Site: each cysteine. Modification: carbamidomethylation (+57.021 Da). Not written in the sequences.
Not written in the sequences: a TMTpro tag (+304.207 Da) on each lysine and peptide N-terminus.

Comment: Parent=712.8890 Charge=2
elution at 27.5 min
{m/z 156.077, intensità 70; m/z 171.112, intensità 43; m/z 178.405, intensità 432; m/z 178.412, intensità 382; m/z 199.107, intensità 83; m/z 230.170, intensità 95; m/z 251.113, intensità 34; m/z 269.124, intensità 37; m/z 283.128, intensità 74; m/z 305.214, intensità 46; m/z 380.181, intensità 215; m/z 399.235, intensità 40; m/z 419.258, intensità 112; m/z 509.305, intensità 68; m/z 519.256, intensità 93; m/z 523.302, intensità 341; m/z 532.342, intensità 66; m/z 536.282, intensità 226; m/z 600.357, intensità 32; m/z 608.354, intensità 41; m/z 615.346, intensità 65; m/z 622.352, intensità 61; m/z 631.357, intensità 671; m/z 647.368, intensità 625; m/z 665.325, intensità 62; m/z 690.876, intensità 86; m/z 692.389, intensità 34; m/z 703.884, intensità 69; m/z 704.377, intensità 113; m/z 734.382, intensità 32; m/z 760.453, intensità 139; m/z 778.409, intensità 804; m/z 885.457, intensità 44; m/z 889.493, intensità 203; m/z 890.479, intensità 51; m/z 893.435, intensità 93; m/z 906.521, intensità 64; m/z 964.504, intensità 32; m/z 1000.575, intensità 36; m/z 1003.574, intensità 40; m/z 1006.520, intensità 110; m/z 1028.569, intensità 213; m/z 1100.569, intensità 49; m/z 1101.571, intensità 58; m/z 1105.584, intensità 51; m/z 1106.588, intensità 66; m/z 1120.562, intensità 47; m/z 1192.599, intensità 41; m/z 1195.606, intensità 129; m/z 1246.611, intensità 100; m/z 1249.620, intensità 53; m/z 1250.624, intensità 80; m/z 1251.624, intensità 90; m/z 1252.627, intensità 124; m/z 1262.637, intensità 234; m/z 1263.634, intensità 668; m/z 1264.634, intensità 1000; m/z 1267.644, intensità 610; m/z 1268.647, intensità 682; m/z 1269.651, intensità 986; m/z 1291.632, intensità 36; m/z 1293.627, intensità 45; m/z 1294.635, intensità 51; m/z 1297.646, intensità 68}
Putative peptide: NLDIERPTY - almost certain
Molecular formula: C57[13C]7H102N14[15N]2O20
Calculated mass: 1423.7632 Da
Mass error: +0.2 ppm
Cleavages seen: 8 of 8
Neutral mass: 1423.763 Da
Stretches of unproven order: none
Matched peaks: 283.128 y2; 305.214 tag ion; 380.181 y3; 399.235 int. IER; 419.258 b1; 519.256 y4-NH3; 523.302 b6^2; 532.342 b2; 536.282 y4; 622.352 b8^2; 647.368 b3; 665.325 y5; 703.884 parent-H2O^2; 704.377 parent-NH3^2; 760.453 b4; 778.409 y6; 889.493 b5; 893.435 y7; 1006.520 y8; 1028.569 b6-NH3

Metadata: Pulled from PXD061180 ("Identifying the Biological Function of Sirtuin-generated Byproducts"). organism=Homo sapiens. The sample: strain: HCT116; material: cell lysate; extract: soluble fraction after 48-58 °C heat gradient; multiplexed treatments: water control, O-acetyl-ADP-ribose, ADP-ribose, nicotinamide, NAD, AMP (1 mM each). Proteins were cut into peptides with trypsin. The instrument in this experiment was Orbitrap Fusion Lumos; ions were fragmented by HCD.